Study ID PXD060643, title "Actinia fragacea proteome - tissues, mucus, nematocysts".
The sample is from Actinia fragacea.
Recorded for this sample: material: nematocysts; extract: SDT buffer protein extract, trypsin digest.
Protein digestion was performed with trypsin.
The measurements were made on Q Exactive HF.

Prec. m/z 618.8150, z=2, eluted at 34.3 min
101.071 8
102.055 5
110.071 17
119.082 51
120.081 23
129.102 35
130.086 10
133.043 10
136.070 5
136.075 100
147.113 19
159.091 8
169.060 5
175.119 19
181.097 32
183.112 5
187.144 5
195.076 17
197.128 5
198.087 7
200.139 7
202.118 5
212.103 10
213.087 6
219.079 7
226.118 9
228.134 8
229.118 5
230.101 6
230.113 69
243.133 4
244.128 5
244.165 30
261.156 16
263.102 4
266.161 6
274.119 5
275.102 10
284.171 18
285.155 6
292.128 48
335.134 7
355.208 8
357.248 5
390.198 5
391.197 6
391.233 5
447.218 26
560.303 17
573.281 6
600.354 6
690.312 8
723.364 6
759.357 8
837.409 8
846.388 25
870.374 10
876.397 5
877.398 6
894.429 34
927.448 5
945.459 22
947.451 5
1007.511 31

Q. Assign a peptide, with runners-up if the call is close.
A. TQIGNYLGENK - 0.99

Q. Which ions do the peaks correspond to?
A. {"Imm-Q": 101.071, "Imm-E": 102.055, "y1-H2O": 129.102, "y1-NH3": 130.086, "Imm-Y": 136.075, "y1": 147.113, "a2": 202.118, "b2-H2O": 212.103, "b2-NH3": 213.087, "b2": 230.113, "y2-NH3": 244.128, "y2": 261.156, "int IGN": 285.155, "int GNY": 335.134, "y3": 390.198, "int NYL": 391.197, "y4": 447.218, "y5": 560.303, "y6": 723.364, "y7": 837.409, "y8-NH3": 877.398, "y8": 894.429, "y9": 1007.511}